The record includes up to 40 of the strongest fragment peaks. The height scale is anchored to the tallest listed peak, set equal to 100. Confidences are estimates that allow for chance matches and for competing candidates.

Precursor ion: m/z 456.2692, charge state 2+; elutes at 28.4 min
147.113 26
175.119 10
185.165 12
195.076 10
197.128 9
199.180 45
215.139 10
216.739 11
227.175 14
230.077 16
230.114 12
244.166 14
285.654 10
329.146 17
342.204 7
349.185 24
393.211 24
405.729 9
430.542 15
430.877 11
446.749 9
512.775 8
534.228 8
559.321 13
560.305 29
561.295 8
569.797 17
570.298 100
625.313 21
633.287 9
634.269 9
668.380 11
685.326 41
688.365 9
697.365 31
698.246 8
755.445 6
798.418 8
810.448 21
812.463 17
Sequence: VGGGAALAAPK [good]
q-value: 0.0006 | Protein match: Semaphorin-4A (SEMA4A, Q5EA85) | Protein positions: 669-679 | Species: Bos taurus | Precursor neutral mass: 910.524 Da
Ions assigned: y_1 147.113, y_2 244.166, b_9 668.380, y_9 755.445, y_10 812.463

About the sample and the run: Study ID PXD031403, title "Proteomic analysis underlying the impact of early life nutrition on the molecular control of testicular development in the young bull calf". Species sampled: Bos taurus. Conditions of this sample: material: testes parenchyma. The protein sample was treated with trypsin for digestion. Instrument: Q Exactive (fragmentation by HCD).